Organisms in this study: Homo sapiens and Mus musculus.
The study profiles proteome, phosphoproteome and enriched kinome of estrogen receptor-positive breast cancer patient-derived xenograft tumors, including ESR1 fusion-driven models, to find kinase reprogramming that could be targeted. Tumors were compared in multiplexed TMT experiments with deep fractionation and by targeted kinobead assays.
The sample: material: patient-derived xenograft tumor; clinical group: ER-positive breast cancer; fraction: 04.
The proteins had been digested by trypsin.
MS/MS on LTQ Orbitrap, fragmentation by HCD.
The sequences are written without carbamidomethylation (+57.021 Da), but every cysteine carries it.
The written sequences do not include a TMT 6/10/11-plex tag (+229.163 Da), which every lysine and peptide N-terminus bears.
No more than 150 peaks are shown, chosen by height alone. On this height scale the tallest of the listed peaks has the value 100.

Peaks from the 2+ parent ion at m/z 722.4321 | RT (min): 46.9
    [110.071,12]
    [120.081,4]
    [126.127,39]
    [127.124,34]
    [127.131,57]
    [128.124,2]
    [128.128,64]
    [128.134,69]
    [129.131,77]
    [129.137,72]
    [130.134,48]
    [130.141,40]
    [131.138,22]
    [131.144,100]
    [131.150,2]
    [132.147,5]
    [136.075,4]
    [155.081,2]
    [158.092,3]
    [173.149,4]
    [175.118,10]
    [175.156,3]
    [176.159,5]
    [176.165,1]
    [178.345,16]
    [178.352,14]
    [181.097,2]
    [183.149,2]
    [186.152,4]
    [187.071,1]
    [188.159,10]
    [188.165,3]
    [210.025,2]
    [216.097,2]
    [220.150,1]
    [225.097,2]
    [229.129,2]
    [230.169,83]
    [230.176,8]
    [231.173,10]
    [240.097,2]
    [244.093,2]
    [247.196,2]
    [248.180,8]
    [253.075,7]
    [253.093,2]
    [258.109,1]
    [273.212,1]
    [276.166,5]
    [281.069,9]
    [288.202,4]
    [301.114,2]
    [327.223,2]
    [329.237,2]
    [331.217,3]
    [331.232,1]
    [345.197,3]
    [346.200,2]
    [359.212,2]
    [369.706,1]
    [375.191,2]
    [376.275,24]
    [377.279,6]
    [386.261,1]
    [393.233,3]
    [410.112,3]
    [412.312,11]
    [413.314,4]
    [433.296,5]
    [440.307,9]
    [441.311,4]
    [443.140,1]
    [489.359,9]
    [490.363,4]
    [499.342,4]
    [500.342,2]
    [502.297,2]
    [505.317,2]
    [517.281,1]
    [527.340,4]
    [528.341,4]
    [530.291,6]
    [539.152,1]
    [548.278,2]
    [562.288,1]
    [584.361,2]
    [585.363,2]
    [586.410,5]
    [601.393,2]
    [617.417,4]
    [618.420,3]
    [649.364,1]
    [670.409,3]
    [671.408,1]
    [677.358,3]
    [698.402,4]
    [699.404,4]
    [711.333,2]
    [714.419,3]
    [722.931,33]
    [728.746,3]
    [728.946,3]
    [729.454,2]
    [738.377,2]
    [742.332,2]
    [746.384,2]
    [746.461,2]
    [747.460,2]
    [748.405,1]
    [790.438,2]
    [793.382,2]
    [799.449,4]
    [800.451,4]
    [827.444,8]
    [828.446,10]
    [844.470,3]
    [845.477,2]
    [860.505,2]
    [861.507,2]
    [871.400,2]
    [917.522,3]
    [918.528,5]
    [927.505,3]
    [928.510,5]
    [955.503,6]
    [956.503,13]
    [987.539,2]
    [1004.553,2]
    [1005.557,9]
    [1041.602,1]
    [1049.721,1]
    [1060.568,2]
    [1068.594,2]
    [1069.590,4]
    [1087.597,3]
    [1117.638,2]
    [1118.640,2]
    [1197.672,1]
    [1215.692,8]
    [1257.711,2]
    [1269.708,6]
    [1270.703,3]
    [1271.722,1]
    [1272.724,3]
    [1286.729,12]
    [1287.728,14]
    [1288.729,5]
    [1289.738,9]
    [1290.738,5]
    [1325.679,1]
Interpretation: PLSGNEQLK
Probability: 0.99
Modifications: only the fixed ones
Molecular formula: C58[13C]8H112N14[15N]2O19
Monoisotopic mass: 1442.8499 Da
Mass error: -0.2 ppm
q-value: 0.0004
Protein: OTU domain-containing protein 4 (OTUD4, Q01804)
Protein positions: 225-233
Taxon: Homo sapiens
Precursor neutral mass: 1442.850 Da
Fragment annotation: y1 +K at 376.275, y2 +L at 489.359, y3 +Q at 617.417, y4 +E at 746.461, y5 +N at 860.505, y6 +G at 917.522, y7 +S at 1004.553, y8 +L at 1117.638, b1 +P at 327.223, b2 +L at 440.307, b3 +S at 527.340, b4 +G at 584.361, b5 +N at 698.402, b6 +E at 827.444, b7 +Q at 955.503, b8 +L at 1068.594, a2 at 412.312, a3 at 499.342, a5 at 670.409, a6 at 799.449, a7 at 927.505, tag ion at 230.169, tag reporter at 126.127, tag reporter at 127.124, tag reporter at 127.131, tag reporter at 128.124, tag reporter at 128.128, tag reporter at 128.134, tag reporter at 129.131, tag reporter at 129.137, tag reporter at 130.134, tag reporter at 130.141, tag reporter at 131.138, tag reporter at 131.144, tag reporter at 131.150, tag reporter 13C at 132.147, tag ion 13C at 231.173, y1 13C at 377.279, a2 13C at 413.314, b2 13C at 441.311, y2 13C at 490.363, a3 13C at 500.342, b4 13C at 585.363, y3 13C at 618.420, a5 13C at 671.408, y4 13C at 747.460, a6 13C at 800.451, y5 13C at 861.507, y8 13C at 1118.640